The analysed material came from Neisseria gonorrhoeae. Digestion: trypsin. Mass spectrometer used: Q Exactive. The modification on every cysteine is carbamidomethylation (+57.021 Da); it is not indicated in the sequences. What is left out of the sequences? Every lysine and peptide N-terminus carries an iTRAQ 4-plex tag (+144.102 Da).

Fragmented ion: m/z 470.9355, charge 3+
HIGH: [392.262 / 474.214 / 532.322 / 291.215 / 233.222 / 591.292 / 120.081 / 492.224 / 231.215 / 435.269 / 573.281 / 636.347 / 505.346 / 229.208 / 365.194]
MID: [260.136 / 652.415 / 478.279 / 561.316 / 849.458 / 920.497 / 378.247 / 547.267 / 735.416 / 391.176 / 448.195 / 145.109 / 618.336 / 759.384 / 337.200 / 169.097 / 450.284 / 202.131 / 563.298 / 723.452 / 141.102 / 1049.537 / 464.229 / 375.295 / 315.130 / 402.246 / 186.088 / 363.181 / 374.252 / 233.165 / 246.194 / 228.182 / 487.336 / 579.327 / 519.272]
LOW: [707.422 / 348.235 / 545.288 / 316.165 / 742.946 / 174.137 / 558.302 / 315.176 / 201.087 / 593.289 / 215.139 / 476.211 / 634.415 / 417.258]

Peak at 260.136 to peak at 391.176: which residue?
With a residue mass of 131.040, methionine (M) matches the gap of 131.040.

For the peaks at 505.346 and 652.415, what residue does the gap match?
Subtraction gives 147.069, which matches the residue mass of phenylalanine (F) (147.068).

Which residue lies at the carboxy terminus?
The residue is lysine (K).

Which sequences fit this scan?
DMTVPAFLTK, probability 0.99

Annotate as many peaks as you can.
392.26 y2, 474.21 b3-18, 291.22 y1, 591.29 b4, 120.08 Imm-F, 492.22 b3, 573.28 b4-18, 505.35 y3, 260.14 b1, 652.42 y4, 391.18 b2, 145.11 tag ion, 759.38 b6, 169.10 internal PA, 563.30 a4, 723.45 y5, 141.10 internal PA-28, 464.23 a3, 402.25 y6-17^2, 363.18 a2, 374.25 y2-18, 487.34 y3-18, 316.17 internal PAF, 215.14 internal LT

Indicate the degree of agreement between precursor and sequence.
Theoretical m/z 470.9350; mass error +1.0 ppm.

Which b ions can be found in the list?
b1, b2, b3, b4 and b6.